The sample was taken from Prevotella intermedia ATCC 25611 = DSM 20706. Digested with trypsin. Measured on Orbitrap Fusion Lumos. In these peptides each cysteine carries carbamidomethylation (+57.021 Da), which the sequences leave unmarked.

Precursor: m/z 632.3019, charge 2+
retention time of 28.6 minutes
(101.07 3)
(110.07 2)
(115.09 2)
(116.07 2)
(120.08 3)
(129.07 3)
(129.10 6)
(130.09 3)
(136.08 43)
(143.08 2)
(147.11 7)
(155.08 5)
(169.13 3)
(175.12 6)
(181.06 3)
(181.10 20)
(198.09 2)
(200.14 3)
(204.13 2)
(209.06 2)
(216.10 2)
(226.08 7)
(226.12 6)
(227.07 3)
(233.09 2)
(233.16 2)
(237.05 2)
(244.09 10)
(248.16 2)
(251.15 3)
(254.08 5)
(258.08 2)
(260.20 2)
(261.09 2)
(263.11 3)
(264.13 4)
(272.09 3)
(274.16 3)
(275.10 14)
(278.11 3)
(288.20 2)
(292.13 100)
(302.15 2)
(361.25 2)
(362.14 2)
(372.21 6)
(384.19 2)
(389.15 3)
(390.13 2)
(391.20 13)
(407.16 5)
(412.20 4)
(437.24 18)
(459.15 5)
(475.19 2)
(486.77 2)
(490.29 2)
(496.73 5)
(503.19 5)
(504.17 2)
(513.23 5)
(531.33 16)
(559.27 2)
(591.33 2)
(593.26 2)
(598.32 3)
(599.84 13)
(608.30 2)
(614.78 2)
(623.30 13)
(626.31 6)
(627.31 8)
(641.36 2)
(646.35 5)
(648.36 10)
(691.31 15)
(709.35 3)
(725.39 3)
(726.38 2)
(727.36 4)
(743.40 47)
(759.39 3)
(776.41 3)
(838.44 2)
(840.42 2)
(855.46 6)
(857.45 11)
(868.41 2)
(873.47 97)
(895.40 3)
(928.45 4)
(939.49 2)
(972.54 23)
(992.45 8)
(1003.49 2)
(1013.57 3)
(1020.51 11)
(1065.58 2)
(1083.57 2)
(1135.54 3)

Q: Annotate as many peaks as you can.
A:
- 175.12: y(1) +R
- 288.20: y(2) +L
- 531.33: y(5) +GSV
- 646.35: y(6) +D
- 743.40: y(7) +P
- 372.21: y(7)^2+
- 857.45: y(8) +N
- 1020.51: y(9) +Y
- 1135.54: y(10) +D
- 244.09: b(2) +QD
- 407.16: b(3) +Y
- 725.39: y(7)-H2O
- 726.38: y(7)-NH3
- 840.42: y(8)-NH3
- 1003.49: y(9)-NH3
- 559.27: y(10)-H2O^2+
- 226.08: b(2)-H2O
- 227.07: b(2)-NH3
- 389.15: b(3)-H2O
- 390.13: b(3)-NH3
- 503.19: b(4)-H2O
- 504.17: b(4)-NH3
- 101.07: a(1)
- 216.10: a(2)
- 623.30: prec-H2O^2+
- 136.08: Imm-Y

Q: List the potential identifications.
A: QDYNPDGSVLR
How sure: firm
Likely co-fragmented peptide: YQVPQGTELTK (2+), giving y(1) 147.11, y(2) 248.16, b(2) 292.13, y(3) 361.25, b(3) 391.20, y(4) 490.29, y(5) 591.33, y(6) 648.36, y(7) 776.41, y(8) 873.47, y(9) 972.54